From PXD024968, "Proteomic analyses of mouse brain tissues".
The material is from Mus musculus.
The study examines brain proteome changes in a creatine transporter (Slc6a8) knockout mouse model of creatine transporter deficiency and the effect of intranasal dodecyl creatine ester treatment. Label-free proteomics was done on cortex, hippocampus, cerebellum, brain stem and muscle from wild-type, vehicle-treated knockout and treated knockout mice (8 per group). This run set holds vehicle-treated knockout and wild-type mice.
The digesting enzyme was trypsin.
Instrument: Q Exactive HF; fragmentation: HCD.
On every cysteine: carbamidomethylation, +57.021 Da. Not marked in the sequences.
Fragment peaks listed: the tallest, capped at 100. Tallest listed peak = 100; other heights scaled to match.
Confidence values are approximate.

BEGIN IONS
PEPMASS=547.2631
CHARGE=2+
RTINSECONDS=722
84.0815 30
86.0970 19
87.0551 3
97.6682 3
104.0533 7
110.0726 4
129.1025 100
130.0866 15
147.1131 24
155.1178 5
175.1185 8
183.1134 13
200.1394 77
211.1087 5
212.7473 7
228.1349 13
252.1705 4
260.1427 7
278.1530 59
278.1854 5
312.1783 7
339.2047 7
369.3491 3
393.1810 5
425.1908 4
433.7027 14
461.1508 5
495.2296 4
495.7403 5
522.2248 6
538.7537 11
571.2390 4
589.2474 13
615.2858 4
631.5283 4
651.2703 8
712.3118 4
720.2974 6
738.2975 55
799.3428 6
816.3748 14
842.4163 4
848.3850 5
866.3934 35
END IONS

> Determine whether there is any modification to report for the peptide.
None to report.

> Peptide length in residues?
Its length is 9 residues.

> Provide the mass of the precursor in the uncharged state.
1092.512 Da [(m/z − 1.00728) × 2].

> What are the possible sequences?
{"NLKSEEDMK": 0.99}

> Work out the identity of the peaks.
Imm-K-NH3: 84.0815
Imm-L/I: 86.0970
a1: 87.0551
Imm-M: 104.0533
y1-H2O: 129.1025
y1-NH3: 130.0866
y1: 147.1131
a2: 200.1394
b2-NH3: 211.1087
b2: 228.1349
y2-H2O: 260.1427
y2: 278.1530
b3-NH3: 339.2047
y3: 393.1810
y7-NH3^2: 425.1908
y7^2: 433.7027
int SEED: 461.1508
y4: 522.2248
parent-NH3^2: 538.7537
y5: 651.2703
y6: 738.2975
b7-NH3: 799.3428
b7: 816.3748
y7-H2O: 848.3850
y7: 866.3934